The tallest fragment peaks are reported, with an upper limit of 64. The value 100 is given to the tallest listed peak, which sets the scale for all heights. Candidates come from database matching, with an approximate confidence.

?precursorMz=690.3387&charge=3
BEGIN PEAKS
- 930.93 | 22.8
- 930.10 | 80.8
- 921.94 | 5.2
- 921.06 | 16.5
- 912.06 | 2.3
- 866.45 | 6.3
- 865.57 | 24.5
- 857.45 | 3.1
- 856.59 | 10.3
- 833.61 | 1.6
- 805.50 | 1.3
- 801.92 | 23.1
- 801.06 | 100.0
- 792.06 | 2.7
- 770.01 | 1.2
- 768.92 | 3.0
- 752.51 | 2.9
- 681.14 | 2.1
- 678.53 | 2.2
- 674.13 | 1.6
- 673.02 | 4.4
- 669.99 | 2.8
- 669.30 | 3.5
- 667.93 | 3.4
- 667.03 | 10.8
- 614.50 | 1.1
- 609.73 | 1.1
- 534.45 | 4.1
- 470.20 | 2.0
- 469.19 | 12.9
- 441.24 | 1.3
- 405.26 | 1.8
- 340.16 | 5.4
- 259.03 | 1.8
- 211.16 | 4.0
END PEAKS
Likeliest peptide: [+26.0157]-ALEEPAVDM[+15.9949]LHTVTDMVR
Est. probability: 35%
Runners-up: none found
Neutral mass: 2067.994 Da
Peaks accounted for: 211.16 b2 | 340.16 b3 | 469.19 b4 | 470.20 b4 isotope | 534.45 y14^3+ | 752.51 y13^2+ | 792.06 y14-18^2+ | 801.06 y14^2+ | 856.59 y15-18^2+ | 865.57 y15^2+ | 921.06 y16-18^2+ | 930.10 y16^2+

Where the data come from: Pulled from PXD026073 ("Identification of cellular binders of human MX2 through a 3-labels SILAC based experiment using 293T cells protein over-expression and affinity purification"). Sample from Homo sapiens. Recorded for this sample: strain: 293T; material: cell lysate; extract: streptavidin affinity purification. Digestion of the proteins employed trypsin. Data were collected on LTQ Orbitrap Velos. Expect fragment mass errors of up to 0.5 m/z.